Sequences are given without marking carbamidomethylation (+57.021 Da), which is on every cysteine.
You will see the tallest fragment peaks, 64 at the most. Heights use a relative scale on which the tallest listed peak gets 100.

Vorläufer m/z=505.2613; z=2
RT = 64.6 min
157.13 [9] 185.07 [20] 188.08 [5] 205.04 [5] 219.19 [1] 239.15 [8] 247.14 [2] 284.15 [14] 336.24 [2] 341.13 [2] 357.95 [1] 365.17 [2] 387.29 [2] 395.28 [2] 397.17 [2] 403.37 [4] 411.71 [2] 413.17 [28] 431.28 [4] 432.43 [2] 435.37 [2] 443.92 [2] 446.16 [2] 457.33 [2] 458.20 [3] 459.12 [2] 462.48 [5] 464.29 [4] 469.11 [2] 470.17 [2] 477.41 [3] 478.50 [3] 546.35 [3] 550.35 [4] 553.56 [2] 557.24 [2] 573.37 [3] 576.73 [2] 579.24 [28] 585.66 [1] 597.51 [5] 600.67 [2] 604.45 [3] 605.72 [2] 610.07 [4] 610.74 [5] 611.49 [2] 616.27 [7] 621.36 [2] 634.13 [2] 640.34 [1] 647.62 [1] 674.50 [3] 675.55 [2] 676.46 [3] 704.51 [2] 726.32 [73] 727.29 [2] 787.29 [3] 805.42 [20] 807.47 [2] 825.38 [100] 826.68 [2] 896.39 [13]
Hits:
1. IAVFDKMW | secure, 99%
Molecular formula: C49H72N10O11S | Precursor error: -2.2 ppm | Share of listed intensity explained: 74% | Backbone bonds with an ion: 7 of 7 | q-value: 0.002 | Measured neutral mass: 1008.508 Da | Cleavage: one end was not made by the enzyme | Stretches of unproven order: none
Fragment annotation: y6 = 825.38, y5 = 726.32, y4 = 579.24, y6^2+ or b4-H2O = 413.17, b7 = 805.42, b2 = 185.07, b3 = 284.15, y7 = 896.39, a2 = 157.13, y1-NH3 = 188.08, y1 = 205.04, b4 = 431.28, y3 = 464.29, b6 = 674.50, b5 = 546.35, b6 iso1 = 675.55, y5 iso1 = 727.29

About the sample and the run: The study's record names Mus musculus and Rattus norvegicus. Digestion: trypsin. Fragmentation | CID. Fragment m/z values are accurate only to about 0.5.